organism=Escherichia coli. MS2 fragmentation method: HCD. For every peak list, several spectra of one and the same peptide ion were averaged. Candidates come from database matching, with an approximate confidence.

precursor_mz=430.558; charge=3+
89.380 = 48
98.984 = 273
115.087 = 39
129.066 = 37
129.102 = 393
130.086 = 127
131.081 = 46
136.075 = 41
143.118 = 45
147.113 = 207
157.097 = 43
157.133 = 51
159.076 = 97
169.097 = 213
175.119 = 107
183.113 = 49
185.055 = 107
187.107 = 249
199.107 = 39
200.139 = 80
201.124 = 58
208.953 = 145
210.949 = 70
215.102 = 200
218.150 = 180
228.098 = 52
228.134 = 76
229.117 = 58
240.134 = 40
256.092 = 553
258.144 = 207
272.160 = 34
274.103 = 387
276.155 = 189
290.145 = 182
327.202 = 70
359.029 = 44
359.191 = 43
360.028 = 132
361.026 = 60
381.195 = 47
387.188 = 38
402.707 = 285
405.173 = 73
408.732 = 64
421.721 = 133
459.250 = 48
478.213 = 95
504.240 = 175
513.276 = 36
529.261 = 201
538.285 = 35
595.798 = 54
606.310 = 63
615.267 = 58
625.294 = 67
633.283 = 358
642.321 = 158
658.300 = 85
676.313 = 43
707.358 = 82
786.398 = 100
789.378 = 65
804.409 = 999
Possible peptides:
#1 VDSAIPTKSDEK	near certain, 99%
Formula: C54H92N14O22
Theoretical neutral mass: 1288.6511 Da
Share of listed intensity explained: 56%
Backbone bonds with an ion: 9 of 11
Protein: Dimethyl sulfoxide reductase DmsA (dmsA, P18775)
Fragment assignments:
129.102	y1-H2O
130.086	y1-NH3
147.113	y1
187.107	a2
215.102	b2
256.092	int(DSA-H2O)
258.144	y2-H2O
272.160	int(SAI)
274.103	int(DSA)
276.155	y2
327.202	int(PTK)
359.191	y10^3
387.188	int(DSAI)
402.707	y7^2
459.250	y8^2
478.213	y4
529.261	int(PTKSD)
538.285	y10^2
595.798	y11^2
606.310	y5
658.300	int(PTKSDE)
707.358	y6
786.398	y7-H2O
804.409	y7